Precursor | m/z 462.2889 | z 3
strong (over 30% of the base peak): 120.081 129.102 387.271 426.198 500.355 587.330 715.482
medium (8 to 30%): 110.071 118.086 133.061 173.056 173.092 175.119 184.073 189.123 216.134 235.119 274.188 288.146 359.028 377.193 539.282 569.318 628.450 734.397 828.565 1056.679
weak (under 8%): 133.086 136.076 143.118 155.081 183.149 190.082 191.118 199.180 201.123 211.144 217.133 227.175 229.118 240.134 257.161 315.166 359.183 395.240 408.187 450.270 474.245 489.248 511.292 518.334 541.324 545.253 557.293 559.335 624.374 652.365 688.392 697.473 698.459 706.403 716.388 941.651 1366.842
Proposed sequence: EAKDLISKLLVR
Estimated confidence: secure, 99%
Other candidates: none close
Modifications: none
Monoisotopic mass: 1383.8449 Da
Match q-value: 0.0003
Residues whose order the peaks leave open: E1-K3
Ion assignments:
y1: 175.119
y2: 274.188
y3: 387.271
y4: 500.355
y5: 628.450
y6: 715.482
y7: 828.565
y8: 941.651
y9: 1056.679
b5: 557.293
y2-NH3: 257.161
y6-H2O: 697.473
y6-NH3: 698.459
b4-H2O: 426.198
b5-H2O: 539.282
b6-H2O: 652.365
a2: 173.092
int. AKD: 315.166
Probably co-isolated: HPAAPLFAV, 2+, precursor 461.76. Ions: y1 118.086, y2 189.123, b2 235.119, b4 377.193, b5 474.245, b6 587.330, b7 734.397

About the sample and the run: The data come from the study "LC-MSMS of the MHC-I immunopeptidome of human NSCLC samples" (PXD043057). Source organism: Homo sapiens. Conditions of this sample: material: lung tumor tissue; clinical group: non-small cell lung carcinoma; extract: MHC class I immunoprecipitation (W6/32), eluted peptides. The peptides were measured without protease digestion. Acquisition was done on orbitrap.